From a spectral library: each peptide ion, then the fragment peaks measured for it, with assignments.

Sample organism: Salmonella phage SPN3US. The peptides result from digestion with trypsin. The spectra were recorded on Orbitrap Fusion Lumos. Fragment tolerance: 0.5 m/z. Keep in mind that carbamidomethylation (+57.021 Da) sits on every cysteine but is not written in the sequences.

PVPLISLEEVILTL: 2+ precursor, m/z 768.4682
129.10 7
132.16 11 y1
136.06 9
169.23 43 a2
183.16 17
187.20 25
197.14 30 b2
200.12 7
201.25 8
211.25 23
215.14 41 y2-H2O
216.13 8
227.17 15
233.17 100 y2
234.09 9
294.19 8 b3
324.13 13
328.22 17 y3-H2O
329.26 9
346.36 11 y3
393.18 9
407.42 19 b4
411.22 8
425.31 10
428.21 7
440.21 7
441.37 9 y4-H2O
459.22 10 y4
471.41 9
490.00 28
498.25 9
506.28 11
520.33 27 b5
521.37 17
524.29 10
525.45 7
539.53 15
540.24 9
541.35 8
558.35 11 y5
607.66 23
653.36 10
654.35 11
661.72 7
671.38 11
672.29 10
703.54 7 b7-NH3
720.55 9 b7
721.41 12
765.31 8
782.37 19
783.38 16
785.30 7
849.55 11 b8
850.51 19
881.50 29
882.53 29
978.51 25 b9
979.47 49
994.56 12
995.54 24
1077.51 24 b10
1078.58 51
1191.66 13
Estimated confidence: 99%